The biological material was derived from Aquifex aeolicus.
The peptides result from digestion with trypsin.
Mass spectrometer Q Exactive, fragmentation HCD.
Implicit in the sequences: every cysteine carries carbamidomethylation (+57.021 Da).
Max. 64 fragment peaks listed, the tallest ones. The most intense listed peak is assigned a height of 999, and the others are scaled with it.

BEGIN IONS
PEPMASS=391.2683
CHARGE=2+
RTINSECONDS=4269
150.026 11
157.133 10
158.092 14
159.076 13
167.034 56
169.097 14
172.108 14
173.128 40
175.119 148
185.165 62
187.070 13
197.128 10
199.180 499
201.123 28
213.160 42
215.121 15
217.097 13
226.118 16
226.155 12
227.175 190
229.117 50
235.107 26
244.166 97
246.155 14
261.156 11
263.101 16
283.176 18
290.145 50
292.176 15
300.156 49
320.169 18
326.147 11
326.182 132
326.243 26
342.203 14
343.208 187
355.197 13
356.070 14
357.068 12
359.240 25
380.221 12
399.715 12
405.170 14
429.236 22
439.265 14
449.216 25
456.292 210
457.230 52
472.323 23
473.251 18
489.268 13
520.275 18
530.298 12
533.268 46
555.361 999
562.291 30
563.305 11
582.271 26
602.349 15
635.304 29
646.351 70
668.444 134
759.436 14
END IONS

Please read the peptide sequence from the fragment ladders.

The 2+ precursor at m/z 391.2683 corresponds to a neutral mass of 780.522 Da.

Series: y; read from: C-terminus; start: water plus a proton (19.018):
y1 175.119: +156.101 = R
y2 246.155: +71.036 = A
y3 343.208: +97.053 = P
y4 456.292: +113.084 = L/I
y5 555.361: +99.069 = V
y6 668.444: +113.083 = L/I
Remainder from the last y ion to MH+: 113.09 = L/I

From the N-terminus, the b series, with one proton (1.007) as its origin:
b2 227.175: +226.168 = a gap consistent with L/I + L/I
b3 326.243: +99.068 = V

The matching peptide is IIVLPAR; 780.522 Da is its calculated mass. These steps cannot tell L from I.

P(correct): 0.99
Marked peaks: y1 +R at 175.119, y2 +A at 246.155, y3 +P at 343.208, y4 +L at 456.292, y5 +V at 555.361, y6 +I at 668.444, b2 +II at 227.175, b3 +V at 326.243, y1-17 at 158.092, y3-17 at 326.182, y4-17 at 439.265, a2 at 199.180, internal PA at 169.097, internal IV-28 at 185.165, internal IV at 213.160